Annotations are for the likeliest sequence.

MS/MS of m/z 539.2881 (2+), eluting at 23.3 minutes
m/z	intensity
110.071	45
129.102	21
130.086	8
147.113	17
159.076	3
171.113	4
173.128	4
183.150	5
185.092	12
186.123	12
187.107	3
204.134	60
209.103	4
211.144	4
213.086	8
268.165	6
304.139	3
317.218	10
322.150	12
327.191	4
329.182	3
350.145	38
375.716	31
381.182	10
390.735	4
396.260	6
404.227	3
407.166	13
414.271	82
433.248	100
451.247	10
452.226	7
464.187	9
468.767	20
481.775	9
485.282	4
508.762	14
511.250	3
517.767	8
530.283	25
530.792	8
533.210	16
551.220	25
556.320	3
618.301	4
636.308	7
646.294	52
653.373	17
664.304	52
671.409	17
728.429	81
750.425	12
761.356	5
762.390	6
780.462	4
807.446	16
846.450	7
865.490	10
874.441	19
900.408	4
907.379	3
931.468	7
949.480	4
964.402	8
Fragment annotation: 110.071 imm. H, 129.102 y1-H2O, 130.086 y1-NH3, 147.113 y1, 171.113 LG internal, 183.150 IP-CO internal, 185.092 a2, 186.123 y2-H2O, 187.107 y2-NH3, 204.134 y2, 209.103 AH internal, 211.144 IP internal, 213.086 b2, 268.165 PLG internal, 317.218 y3, 322.150 a3, 350.145 b3, 381.182 b8^2, 396.260 y4-H2O, 407.166 b4, 414.271 y4, 433.248 y9^2, 464.187 b5, 468.767 y10^2, 530.283 prec-H2O^2, 530.792 prec-H2O^2+i, 533.210 b6-H2O, 551.220 b6, 636.308 a7, 646.294 b7-H2O, 664.304 b7, 671.409 y7, 728.429 y8, 761.356 b8, 846.450 a9, 865.490 y9, 874.441 b9, 931.468 b10
Possible identities:
#1 [+26.0157]-DAHGGSIPLGK	high
Share of listed intensity explained: 81%
Observed mass: 1076.562 Da

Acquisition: Recorded for this sample: run type: standard; material: synthetic tryptic peptide pool. Note that the data were acquired on Orbitrap Fusion ETD with HCD fragmentation. These are synthetic peptides, not a digest.